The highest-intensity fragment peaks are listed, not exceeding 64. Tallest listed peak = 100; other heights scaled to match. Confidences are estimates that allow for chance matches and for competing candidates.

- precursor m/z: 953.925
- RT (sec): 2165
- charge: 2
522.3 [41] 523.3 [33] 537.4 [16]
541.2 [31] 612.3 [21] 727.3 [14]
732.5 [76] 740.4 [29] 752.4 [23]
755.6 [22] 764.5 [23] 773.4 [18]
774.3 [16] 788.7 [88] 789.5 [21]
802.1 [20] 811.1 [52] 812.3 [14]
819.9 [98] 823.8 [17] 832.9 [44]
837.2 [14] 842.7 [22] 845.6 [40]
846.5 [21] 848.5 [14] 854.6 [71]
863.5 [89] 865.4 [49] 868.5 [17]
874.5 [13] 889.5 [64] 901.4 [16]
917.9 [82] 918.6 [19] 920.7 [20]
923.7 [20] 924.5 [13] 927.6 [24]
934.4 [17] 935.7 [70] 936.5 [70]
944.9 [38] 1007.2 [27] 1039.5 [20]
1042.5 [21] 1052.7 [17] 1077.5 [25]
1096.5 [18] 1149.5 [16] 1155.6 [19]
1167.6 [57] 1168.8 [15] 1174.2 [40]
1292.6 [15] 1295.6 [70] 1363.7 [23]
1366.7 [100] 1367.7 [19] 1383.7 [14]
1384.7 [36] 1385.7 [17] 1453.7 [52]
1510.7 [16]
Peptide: LEGEDAHLSSQQASGQSY
Reliability: near certain, 99%
Competing matches: -
Formula: C78H119N23O33
Explained intensity: 42%
Backbone bonds with an ion: 13 of 17
Stretches of unproven order: L1-E2, G3-D5
Assigned peaks:
y5+ 541.2
y6+ +A 612.3
y7+ +Q 740.4
y8+ +Q 868.5
y10+ +SS 1042.5
y11+ +L 1155.6
y12+ +H 1292.6
y13+ +A 1363.7
y16++ +GED 832.9
b7+ 752.4
b8+ +L 865.4
b10+ +SS 1039.5
b11+ +Q 1167.6
b12+ +Q 1295.6
b13+ +A 1366.7
b14+ +S 1453.7
b15+ +G 1510.7
b16++ +Q 819.9
b17++ +S 863.5
b9-H2O+ 934.4
b11-H2O+ 1149.5
p-H2O++ 944.9
b11+ isotope 1168.8
b13+ isotope 1367.7

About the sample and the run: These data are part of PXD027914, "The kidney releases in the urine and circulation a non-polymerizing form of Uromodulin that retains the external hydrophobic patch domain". Source organism: Homo sapiens. Sample details: method: Orbitrap Fusion Lumos, chymotrypsin digest, CID. Enzymatic digestion was performed using chymotrypsin. The method of fragmentation was CID. Expect fragment mass errors of up to 0.5 m/z.